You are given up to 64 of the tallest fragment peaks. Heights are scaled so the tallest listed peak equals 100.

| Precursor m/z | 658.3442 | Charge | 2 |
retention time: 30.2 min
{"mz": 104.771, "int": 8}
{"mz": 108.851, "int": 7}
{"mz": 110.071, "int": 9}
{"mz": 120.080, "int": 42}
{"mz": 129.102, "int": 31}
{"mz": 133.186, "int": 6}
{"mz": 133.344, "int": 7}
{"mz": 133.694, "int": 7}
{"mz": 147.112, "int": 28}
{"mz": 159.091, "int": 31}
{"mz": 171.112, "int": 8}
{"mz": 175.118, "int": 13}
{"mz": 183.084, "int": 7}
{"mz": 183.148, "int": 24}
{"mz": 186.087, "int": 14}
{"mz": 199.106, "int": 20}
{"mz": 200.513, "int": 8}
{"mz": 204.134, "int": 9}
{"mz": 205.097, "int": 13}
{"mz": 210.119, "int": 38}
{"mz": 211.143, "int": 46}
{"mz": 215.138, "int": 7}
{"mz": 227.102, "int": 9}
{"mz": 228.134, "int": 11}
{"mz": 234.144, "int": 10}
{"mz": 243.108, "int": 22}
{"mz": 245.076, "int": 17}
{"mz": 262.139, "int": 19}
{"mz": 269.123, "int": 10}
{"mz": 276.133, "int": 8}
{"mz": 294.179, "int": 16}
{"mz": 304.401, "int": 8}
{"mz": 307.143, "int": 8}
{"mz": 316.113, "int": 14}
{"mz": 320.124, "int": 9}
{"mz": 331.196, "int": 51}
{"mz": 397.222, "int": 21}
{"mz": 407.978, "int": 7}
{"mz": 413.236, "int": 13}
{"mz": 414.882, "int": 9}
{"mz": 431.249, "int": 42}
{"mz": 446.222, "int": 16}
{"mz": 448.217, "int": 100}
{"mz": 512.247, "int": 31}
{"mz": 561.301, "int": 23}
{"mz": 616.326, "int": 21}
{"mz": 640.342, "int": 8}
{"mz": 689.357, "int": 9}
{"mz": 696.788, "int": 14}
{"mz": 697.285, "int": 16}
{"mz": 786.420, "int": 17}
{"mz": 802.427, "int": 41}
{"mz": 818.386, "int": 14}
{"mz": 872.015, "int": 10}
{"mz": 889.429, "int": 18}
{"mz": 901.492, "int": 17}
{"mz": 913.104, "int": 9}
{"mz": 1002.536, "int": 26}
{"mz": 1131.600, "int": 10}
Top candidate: ANGATVSVGIDPSK (prob. 99%)
Modified residues: none; Elemental formula: C55H94N16O21; Precursor mass error: -3.1 ppm; Matched intensity: 25%; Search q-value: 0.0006; Protein match: 60S ribosomal protein L26-like (LOC116287113, A0A6P8H2F9); Position in protein: 90-103
Fragment matches: y1-H2O = 129.102; y1 = 147.112; b2 = 186.087; y2 = 234.144; b3 = 243.108; y3 = 331.196; y4 = 446.222; y6 = 616.326; y8 = 802.427; y9 = 901.492; y10 = 1002.536

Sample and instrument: Source organism: Actinia fragacea. Recorded for this sample: extract: SDT buffer protein extract, trypsin digest. Cleaved with trypsin. What were the spectra measured on? Q Exactive HF.